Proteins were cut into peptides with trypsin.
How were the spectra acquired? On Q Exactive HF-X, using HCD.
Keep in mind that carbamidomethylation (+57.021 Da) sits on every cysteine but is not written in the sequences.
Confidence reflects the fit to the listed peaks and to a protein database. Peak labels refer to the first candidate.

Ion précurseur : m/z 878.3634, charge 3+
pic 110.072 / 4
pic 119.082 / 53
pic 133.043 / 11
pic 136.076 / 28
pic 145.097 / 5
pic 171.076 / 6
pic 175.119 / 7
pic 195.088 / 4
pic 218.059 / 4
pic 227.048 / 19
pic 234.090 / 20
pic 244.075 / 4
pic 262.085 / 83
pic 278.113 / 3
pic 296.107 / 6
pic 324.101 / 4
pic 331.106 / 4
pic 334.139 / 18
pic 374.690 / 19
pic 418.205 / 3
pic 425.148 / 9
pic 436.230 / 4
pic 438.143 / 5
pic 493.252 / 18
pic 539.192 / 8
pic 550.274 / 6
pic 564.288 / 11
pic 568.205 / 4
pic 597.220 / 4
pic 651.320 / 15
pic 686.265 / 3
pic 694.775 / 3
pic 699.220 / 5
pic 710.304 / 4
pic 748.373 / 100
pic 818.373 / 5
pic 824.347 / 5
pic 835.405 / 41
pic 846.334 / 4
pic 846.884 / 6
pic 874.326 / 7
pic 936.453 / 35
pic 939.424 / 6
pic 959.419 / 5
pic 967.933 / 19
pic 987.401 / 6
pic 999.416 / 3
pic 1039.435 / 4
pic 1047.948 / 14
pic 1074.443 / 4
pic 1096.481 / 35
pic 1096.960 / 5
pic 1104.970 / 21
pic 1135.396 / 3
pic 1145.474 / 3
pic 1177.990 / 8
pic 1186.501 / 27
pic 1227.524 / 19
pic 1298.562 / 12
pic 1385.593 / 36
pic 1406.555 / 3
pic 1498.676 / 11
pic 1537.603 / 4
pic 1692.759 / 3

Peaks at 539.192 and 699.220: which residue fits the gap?
For a gap of 160.028, the match is cysteine (C) with carbamidomethylation, with residue mass 160.031.

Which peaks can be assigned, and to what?
  175.119 y1 +R
  436.230 y4 +GGF
  493.252 y5 +G
  564.288 y6 +A
  651.320 y7 +S
  748.373 y8 +P
  374.690 y8^2+
  835.405 y9 +S
  418.205 y9^2+
  936.453 y10 +T
  1096.481 y11 +C
  1227.524 y12 +M
  1298.562 y13 +A
  1385.593 y14 +S
  1498.676 y15 +I
  818.373 y16^2+ +H
  1692.759 y17 +G
  846.884 y17^2+
  939.424 y19^2+ +GQ
  967.933 y20^2+ +G
  1047.948 y21^2+ +C
  1104.970 y22^2+ +N
  1186.501 y23^2+ +Y
  262.085 b2 +TC
  425.148 b3 +Y
  539.192 b4 +N
  699.220 b5 +C
  1135.396 b10
  568.205 b10^2+
  1406.555 b13 +ISA
  1537.603 b14 +M
  959.419 y20-17^2+
  1039.435 y21-17^2+
  1177.990 y23-17^2+
  244.075 b2-18
  694.775 b13-18^2+
  234.090 a2
  195.088 int(GH)
  218.059 int(CG)
  278.113 int(YN)
  296.107 int(CY-28)
  324.101 int(CY)
  438.143 int(CYN)
  110.072 imm. H
  133.043 imm. C(cam)
  136.076 imm. Y

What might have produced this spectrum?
{"TCYNCGGQGHISAMCTSPSAGGGFR": "very high, 99%"}

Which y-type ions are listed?
y1, y4, y5, y6, y7, y8, y9, y10, y11, y12, y13, y14, y15, y16, y17, y19, y20, y21, y22 and y23.